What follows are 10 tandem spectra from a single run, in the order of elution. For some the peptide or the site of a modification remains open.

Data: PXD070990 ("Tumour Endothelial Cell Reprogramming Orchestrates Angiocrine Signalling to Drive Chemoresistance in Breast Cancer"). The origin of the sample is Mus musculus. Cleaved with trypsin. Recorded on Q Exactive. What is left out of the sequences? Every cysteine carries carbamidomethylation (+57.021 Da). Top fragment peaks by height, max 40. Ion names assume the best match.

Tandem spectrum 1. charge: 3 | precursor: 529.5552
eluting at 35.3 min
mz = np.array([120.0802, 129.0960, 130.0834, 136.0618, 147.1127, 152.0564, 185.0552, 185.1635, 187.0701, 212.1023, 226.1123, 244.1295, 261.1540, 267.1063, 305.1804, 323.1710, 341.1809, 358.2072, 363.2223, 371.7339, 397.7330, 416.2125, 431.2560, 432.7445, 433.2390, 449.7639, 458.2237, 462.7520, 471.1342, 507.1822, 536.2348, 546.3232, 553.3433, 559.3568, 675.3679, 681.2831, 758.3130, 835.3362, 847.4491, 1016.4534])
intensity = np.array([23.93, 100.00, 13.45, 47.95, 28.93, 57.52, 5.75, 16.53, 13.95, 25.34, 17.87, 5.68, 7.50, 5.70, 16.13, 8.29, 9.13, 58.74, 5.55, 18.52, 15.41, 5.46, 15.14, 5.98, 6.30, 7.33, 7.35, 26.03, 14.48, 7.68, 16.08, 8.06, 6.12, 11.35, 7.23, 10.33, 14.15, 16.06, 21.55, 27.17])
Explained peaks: 147.1127 is y1 | 261.1540 is y2 | 358.2072 is y3 | 835.3362 is y6 | 536.2348 is y8(2+) | 758.3130 is y12(2+) | 244.1295 is y2-NH3 | 341.1809 is y3-NH3 | 120.0802 is immonium F
Interpretation: AGEEEHVY(+79.97)SFPNK (confidence 85%); alternatively AGEEEHVYS(+79.97)FPNK (confidence 10%)
Same sequence; the site is what is uncertain.
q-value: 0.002 | Species: Mus musculus

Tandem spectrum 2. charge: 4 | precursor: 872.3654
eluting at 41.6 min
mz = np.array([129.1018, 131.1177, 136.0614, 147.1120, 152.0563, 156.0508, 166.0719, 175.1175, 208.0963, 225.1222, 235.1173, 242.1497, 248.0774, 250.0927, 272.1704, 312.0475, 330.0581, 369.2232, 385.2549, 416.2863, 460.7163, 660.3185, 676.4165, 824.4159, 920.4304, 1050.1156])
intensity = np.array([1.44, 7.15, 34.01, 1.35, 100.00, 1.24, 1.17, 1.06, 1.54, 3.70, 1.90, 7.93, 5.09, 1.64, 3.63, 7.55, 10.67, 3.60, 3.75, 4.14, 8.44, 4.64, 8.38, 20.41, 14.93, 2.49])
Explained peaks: 175.1175 is y1 | 272.1704 is y2 | 385.2549 is y3 | 660.3185 is y5 | 242.1497 is b2 | 920.4304 is b9 | 460.7163 is b9(2+) | 225.1222 is b2-NH3
Interpretation: LQGPQGDSHQACSQEPHS(+79.97)PSSAEAPYCDLPR (confidence 30%); alternatively LQGPQGDSHQACSQEPHSPSS(+79.97)AEAPYCDLPR (confidence 10%); alternatively LQGPQGDSHQACSQEPHSPS(+79.97)SAEAPYCDLPR (confidence 5%); alternatively LQGPQGDSHQACS(+79.97)QEPHSPSSAEAPYCDLPR (confidence 5%)
Same sequence; the site is what is uncertain.

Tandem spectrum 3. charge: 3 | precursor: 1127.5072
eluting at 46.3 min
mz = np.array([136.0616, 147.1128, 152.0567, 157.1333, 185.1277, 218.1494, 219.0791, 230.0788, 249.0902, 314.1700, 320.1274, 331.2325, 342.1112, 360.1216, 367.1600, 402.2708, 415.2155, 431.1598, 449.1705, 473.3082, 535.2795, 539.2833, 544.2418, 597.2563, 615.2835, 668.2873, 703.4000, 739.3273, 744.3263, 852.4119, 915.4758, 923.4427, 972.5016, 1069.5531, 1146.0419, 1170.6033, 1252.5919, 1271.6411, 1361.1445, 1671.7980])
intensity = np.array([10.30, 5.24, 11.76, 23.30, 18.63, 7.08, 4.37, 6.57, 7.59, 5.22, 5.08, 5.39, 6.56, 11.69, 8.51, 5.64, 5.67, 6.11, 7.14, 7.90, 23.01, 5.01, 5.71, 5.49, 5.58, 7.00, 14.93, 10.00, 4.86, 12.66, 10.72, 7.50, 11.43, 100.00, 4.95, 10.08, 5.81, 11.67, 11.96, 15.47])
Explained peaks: 147.1128 is y1 | 218.1494 is y2 | 331.2325 is y3 | 402.2708 is y4 | 473.3082 is y5 | 703.4000 is y7 | 915.4758 is y9 | 972.5016 is y10 | 1069.5531 is y11 | 535.2795 is y11(2+) | 1170.6033 is y12 | 1271.6411 is y13 | 1671.7980 is y17 | 185.1277 is b2 | 314.1700 is b3 | 415.2155 is b4 | 1361.1445 is y27-H3PO4(2+) | 544.2418 is b5-H2O | 615.2835 is b6-H2O | 744.3263 is b7-H2O | 157.1333 is a2 | 219.0791 is int(M(+15.99)A) | 249.0902 is int(TM(+15.99)) | 320.1274 is int(TM(+15.99)A) | 367.1600 is int(PGPD) | 449.1705 is int(ETM(+15.99)A)
Interpretation: ALETM(+15.99)AEQTTDVVHS(+79.97)PSTDTTPGPDTEAALAK (confidence 70%); alternatively ALETM(+15.99)AEQT(+79.97)TDVVHSPSTDTTPGPDTEAALAK (confidence 10%); alternatively ALETM(+15.99)AEQTT(+79.97)DVVHSPSTDTTPGPDTEAALAK (confidence 10%)
Same sequence; the site is what is uncertain.
Species: Mus musculus

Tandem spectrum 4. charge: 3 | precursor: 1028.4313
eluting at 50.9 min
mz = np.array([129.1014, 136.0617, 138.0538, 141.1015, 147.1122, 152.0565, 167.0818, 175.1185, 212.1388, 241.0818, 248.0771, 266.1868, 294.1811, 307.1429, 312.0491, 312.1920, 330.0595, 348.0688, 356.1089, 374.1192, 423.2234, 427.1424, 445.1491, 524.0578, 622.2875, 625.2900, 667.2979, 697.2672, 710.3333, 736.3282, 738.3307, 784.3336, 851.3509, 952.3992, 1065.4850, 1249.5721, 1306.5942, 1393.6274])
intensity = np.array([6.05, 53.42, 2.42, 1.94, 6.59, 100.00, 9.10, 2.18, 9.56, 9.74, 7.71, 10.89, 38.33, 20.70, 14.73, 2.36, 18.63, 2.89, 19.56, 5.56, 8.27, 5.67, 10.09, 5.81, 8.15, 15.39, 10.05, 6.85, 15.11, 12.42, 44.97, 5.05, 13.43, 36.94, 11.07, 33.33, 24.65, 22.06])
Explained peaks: 147.1122 is y1 | 307.1429 is y2 | 622.2875 is y5 | 736.3282 is y6 | 851.3509 is y7 | 952.3992 is y8 | 1065.4850 is y9 | 1249.5721 is y11 | 625.2900 is y11(2+) | 1306.5942 is y12 | 1393.6274 is y13 | 374.1192 is b3 | 738.3307 is b7 | 129.1014 is y1-H2O | 241.0818 is b2-H2O | 356.1089 is b3-H2O | 427.1424 is b4-H2O | 710.3333 is a7 | 294.1811 is int(PPV)
Interpretation: EEDAPPVPS(+79.97)PTSCTAASGPSLTDNSDICK (confidence 60%); alternatively EEDAPPVPSPTS(+79.97)CTAASGPSLTDNSDICK (confidence 15%); alternatively EEDAPPVPSPTSCT(+79.97)AASGPSLTDNSDICK (confidence 5%); alternatively EEDAPPVPSPT(+79.97)SCTAASGPSLTDNSDICK (confidence 5%)
Same sequence; the site is what is uncertain.
Species: Mus musculus

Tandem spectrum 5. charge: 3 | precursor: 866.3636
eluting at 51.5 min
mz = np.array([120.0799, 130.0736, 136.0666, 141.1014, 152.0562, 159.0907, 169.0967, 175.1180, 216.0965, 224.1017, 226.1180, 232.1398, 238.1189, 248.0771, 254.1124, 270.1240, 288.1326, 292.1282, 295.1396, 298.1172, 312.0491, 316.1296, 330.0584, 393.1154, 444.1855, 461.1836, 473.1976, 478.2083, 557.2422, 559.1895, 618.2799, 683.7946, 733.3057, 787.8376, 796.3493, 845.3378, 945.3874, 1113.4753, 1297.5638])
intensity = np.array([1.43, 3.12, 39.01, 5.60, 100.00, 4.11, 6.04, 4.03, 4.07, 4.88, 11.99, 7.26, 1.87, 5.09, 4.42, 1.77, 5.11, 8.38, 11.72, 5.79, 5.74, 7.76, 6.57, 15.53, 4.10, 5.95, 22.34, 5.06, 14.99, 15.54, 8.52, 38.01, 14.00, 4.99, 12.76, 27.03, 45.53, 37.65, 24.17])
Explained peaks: 175.1180 is y1 | 232.1398 is y2 | 618.2799 is y5 | 733.3057 is y6 | 945.3874 is y8 | 473.1976 is y8(2+) | 1113.4753 is y10 | 557.2422 is y10(2+) | 1297.5638 is y12 | 845.3378 is y15(2+) | 316.1296 is b2 | 683.7946 is y13-H3PO4(2+) | 796.3493 is y15-H3PO4(2+) | 298.1172 is b2-H2O | 461.1836 is b3-H2O | 288.1326 is a2 | 141.1014 is int(PA-CO) | 169.0967 is int(PA) | 216.0965 is int(QS) | 226.1180 is int(PQ) | 292.1282 is int(YQ) | 393.1154 is int(PQS(+79.97)) | 478.2083 is int(WYQ) | 159.0907 is immonium W
Interpretation: EWYQSTIPQS(+79.97)PSPAPDDQEEGR (confidence 85%)
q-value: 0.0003 | Species: Mus musculus

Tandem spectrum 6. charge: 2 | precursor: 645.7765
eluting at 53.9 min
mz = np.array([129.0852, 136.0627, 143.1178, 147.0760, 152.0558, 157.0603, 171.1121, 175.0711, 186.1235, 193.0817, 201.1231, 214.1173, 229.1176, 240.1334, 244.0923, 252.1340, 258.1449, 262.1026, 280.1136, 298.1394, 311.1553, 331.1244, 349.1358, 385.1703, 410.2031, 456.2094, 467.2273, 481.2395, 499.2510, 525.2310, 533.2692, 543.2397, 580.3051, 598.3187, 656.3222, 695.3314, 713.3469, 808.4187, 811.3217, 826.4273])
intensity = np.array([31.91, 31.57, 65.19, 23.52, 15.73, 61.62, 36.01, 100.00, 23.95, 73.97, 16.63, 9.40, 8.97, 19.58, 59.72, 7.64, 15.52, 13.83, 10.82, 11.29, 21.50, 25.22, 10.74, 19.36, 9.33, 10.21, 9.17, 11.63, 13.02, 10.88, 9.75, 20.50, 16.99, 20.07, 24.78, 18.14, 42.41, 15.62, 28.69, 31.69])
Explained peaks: 193.0817 is y2 | 280.1136 is y3 | 171.1121 is b2 | 258.1449 is b3 | 811.3217 is b8 | 175.0711 is y2-H2O | 262.1026 is y3-H2O | 349.1358 is y4-H2O | 240.1334 is b3-H2O | 499.2510 is b6-H3PO4 | 598.3187 is b7-H3PO4 | 713.3469 is b8-H3PO4 | 826.4273 is b9-H3PO4 | 143.1178 is a2 | 201.1231 is int(LS) | 229.1176 is int(DL)
Interpretation: GLSAS(+79.97)TVDLSSSS (confidence 50%); alternatively GLSAST(+79.97)VDLSSSS (confidence 45%); alternatively GLS(+79.97)ASTVDLSSSS (confidence 5%)
Same sequence; the site is what is uncertain.
Species: Mus musculus

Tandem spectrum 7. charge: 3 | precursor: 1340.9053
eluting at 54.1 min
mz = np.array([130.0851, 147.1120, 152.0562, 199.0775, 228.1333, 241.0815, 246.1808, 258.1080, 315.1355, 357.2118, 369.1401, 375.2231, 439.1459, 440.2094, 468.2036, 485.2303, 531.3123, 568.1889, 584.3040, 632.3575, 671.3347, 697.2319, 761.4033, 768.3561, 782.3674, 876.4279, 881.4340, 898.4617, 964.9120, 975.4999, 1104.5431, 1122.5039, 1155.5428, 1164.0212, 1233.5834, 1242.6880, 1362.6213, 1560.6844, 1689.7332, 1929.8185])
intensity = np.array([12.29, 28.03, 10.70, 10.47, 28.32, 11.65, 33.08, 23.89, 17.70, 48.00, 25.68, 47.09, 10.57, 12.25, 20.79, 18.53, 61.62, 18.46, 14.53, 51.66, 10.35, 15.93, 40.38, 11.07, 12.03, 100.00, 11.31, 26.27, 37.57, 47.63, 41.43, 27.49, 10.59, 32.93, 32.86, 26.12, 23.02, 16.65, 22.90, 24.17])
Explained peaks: 147.1120 is y1 | 246.1808 is y2 | 375.2231 is y3 | 531.3123 is y5 | 632.3575 is y6 | 761.4033 is y7 | 876.4279 is y8 | 975.4999 is y9 | 1104.5431 is y10 | 1233.5834 is y11 | 1362.6213 is y12 | 228.1333 is b2 | 485.2303 is b5 | 584.3040 is b6 | 671.3347 is b7 | 898.4617 is b9 | 130.0851 is y1-NH3 | 357.2118 is y3-H2O | 1560.6844 is y14-H3PO4 | 1689.7332 is y15-H3PO4 | 1122.5039 is y20-H3PO4(2+) | 468.2036 is b5-NH3 | 768.3561 is b8-NH3 | 881.4340 is b9-NH3 | 258.1080 is int(QE)
Interpretation: VQGEAVSNIQENTQT(+79.97)PTVQEES(+79.97)EEEEVDETGVEVK (confidence 80%); alternatively VQGEAVSNIQENT(+79.97)QTPTVQEES(+79.97)EEEEVDETGVEVK (confidence 15%)
Same sequence; the site is what is uncertain.
Species: Mus musculus

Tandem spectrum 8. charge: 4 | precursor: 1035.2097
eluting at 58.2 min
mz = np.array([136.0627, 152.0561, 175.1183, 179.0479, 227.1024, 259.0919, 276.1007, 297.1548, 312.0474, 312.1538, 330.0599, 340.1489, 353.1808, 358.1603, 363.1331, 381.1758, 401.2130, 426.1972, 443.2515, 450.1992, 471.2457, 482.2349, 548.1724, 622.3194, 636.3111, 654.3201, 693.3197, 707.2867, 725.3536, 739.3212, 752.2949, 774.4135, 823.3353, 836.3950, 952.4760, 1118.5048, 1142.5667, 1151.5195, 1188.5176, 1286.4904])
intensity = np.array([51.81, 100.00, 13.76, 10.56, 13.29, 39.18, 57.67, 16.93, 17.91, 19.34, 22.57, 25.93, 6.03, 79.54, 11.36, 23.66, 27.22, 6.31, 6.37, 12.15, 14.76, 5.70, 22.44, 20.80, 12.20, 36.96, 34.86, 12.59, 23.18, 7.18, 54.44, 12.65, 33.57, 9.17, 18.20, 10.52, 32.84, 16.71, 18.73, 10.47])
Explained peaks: 175.1183 is y1 | 401.2130 is y3 | 752.2949 is y6 | 823.3353 is y7 | 1151.5195 is y10 | 259.0919 is b2 | 358.1603 is b3 | 471.2457 is b4 | 654.3201 is y6-H3PO4 | 725.3536 is y7-H3PO4 | 952.4760 is y9-H3PO4 | 836.3950 is y15-H2O(2+) | 1142.5667 is y22-H3PO4(2+) | 340.1489 is b3-H2O | 443.2515 is a4 | 227.1024 is int(PE) | 297.1548 is int(QAP) | 381.1758 is int(PGPE) | 426.1972 is int(PAQE) | 482.2349 is int(PGQQA) | 548.1724 is int(PGS(+79.97)PE)
Interpretation: EEVIPGS(+79.97)PEPCPGQQAPGPEPSQPAQELTVQAPSS(+79.97)PER (confidence 70%); alternatively EEVIPGS(+79.97)PEPCPGQQAPGPEPSQPAQELTVQAPS(+79.97)SPER (confidence 15%)
Same sequence; the site is what is uncertain.
Species: Mus musculus

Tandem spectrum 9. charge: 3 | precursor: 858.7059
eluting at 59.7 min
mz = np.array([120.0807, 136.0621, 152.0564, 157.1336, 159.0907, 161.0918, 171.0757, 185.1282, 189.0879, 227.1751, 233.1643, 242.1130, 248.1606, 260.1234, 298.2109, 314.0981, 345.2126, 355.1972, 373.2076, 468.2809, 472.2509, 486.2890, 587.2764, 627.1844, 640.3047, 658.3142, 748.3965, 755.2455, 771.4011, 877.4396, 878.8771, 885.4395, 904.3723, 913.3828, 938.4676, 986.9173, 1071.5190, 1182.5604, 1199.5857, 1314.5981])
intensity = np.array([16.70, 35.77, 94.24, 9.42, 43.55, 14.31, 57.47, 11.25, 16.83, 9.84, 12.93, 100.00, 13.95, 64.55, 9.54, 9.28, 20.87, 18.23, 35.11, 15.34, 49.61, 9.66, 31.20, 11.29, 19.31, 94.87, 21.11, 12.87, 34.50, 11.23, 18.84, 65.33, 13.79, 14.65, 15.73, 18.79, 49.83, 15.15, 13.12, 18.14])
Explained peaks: 248.1606 is y2 | 472.2509 is y4 | 587.2764 is y5 | 658.3142 is y6 | 771.4011 is y7 | 885.4395 is y8 | 1071.5190 is y9 | 1199.5857 is y10 | 1314.5981 is y11 | 189.0879 is b2 | 260.1234 is b3 | 373.2076 is b4 | 486.2890 is b5 | 640.3047 is y6-H2O | 1182.5604 is y10-NH3 | 878.8771 is y15-H3PO4(2+) | 171.0757 is b2-H2O | 242.1130 is b3-H2O | 355.1972 is b4-H2O | 468.2809 is b5-H2O | 161.0918 is a2 | 345.2126 is a4 | 157.1336 is int(AL-CO) | 185.1282 is int(AL) | 227.1751 is int(LL) | 298.2109 is int(ALL) | 120.0807 is immonium F | 159.0907 is immonium W
Interpretation: TSALLFSS(+79.97)DEEDQWNIADSHTK (confidence 85%); alternatively TSALLFS(+79.97)SDEEDQWNIADSHTK (confidence 10%)
Same sequence; the site is what is uncertain.
Species: Mus musculus

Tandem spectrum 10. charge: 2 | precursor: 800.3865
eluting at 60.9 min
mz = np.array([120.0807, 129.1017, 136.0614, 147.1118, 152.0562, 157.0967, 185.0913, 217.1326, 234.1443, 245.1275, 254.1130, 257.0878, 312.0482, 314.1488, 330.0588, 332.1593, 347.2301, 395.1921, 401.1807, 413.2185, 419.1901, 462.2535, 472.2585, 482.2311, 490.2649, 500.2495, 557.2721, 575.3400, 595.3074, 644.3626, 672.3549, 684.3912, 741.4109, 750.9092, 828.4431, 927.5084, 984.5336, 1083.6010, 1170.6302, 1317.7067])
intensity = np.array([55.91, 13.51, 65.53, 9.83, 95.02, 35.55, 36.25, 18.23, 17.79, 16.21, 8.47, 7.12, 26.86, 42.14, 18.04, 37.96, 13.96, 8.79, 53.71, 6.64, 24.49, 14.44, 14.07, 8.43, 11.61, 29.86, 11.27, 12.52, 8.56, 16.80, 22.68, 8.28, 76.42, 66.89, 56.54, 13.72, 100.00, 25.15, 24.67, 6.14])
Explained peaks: 147.1118 is y1 | 234.1443 is y2 | 347.2301 is y3 | 462.2535 is y4 | 575.3400 is y5 | 185.0913 is b2 | 332.1593 is b3 | 419.1901 is b4 | 129.1017 is y1-H2O | 644.3626 is y6-H3PO4 | 741.4109 is y7-H3PO4 | 828.4431 is y8-H3PO4 | 927.5084 is y9-H3PO4 | 984.5336 is y10-H3PO4 | 1083.6010 is y11-H3PO4 | 1170.6302 is y12-H3PO4 | 1317.7067 is y13-H3PO4 | 314.1488 is b3-H2O | 401.1807 is b4-H2O | 500.2495 is b5-H2O | 557.2721 is b6-H2O | 157.0967 is a2 | 217.1326 is int(PF-CO) | 245.1275 is int(PF) | 120.0807 is immonium F
Interpretation: SPFSVGVSPS(+79.97)LDLSK (confidence 90%); alternatively SPFSVGVS(+79.97)PSLDLSK (confidence 10%)
Same sequence; the site is what is uncertain.
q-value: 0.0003 | Species: Mus musculus